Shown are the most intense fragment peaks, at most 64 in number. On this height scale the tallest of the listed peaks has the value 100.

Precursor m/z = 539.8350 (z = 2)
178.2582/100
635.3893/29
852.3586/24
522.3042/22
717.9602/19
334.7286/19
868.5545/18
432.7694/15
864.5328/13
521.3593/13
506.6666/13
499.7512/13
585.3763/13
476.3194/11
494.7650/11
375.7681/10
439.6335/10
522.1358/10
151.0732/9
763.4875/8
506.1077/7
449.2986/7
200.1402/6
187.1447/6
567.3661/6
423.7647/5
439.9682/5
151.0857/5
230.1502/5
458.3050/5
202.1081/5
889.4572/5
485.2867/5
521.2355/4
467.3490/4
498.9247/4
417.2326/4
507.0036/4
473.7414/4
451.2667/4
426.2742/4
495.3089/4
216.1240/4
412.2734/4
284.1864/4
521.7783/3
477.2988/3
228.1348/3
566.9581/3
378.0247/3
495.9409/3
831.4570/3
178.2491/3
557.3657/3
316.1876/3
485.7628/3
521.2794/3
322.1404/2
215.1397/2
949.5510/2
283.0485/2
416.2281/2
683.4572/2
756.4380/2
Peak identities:
- 451.2667: y3 +LRY
- 522.3042: y4 +A
- 635.3893: y5 +I
- 763.4875: y6 +K
- 864.5328: y7 +T
- 432.7694: y7++
- 215.1397: b2 +TL
- 316.1876: b3 +T
- 557.3657: b5 +KI
- 449.2986: b8++ +ALR
- 423.7647: y7-H2O++
- 426.2742: b4-H2O
- 187.1447: a2
Best hit: TLTKIALRY - confident
Mods: none; Precursor mass error: +0.8 ppm; Explained intensity: 22%; Backbone bonds with an ion: 6 of 8; Protein match: Coatomer subunit beta (COPB1, P53618); Protein positions: 560-568; Organism: Homo sapiens

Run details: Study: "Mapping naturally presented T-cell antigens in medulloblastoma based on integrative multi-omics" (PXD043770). Source species: Homo sapiens. Sample conditions: material: brain tumor tissue; clinical group: medulloblastoma; extract: HLA class I immunoprecipitation (W6/32). Proteolytic digestion was not part of the sample preparation. Fragmentation by CID; spectra measured on Orbitrap Fusion Lumos.